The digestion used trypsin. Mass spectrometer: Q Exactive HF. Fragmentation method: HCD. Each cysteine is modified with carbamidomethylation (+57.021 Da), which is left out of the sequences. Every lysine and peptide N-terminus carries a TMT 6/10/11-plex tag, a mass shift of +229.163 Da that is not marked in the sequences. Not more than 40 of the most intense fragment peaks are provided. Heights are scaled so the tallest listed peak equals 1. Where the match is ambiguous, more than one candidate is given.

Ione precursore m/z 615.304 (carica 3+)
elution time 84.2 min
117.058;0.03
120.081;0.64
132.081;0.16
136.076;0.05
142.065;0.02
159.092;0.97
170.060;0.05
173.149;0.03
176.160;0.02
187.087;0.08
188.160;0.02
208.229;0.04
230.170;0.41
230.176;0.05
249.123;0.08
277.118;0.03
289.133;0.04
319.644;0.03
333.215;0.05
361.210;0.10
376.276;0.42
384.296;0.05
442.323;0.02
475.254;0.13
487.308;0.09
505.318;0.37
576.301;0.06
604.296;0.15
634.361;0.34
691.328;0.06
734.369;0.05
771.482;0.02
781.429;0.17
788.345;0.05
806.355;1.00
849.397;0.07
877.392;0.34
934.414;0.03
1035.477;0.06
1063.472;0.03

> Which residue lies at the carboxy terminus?
K, that is, lysine.

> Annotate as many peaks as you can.
376.276 y1, 505.318 y2, 634.361 y3, 781.429 y4, 361.210 b1, 475.254 b2, 604.296 b3, 691.328 b4, 806.355 b5, 877.392 b6, 1063.472 b7, 487.308 y2-H2O, 788.345 b5-H2O, 333.215 a1, 576.301 a3, 849.397 a6, 1035.477 a7, 249.123 int. FE-CO, 277.118 int. FE, 120.081 imm. F, 159.092 imm. W, 230.170 intact tag

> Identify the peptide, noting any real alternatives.
MNESDAWFEEK
Match probability: 0.99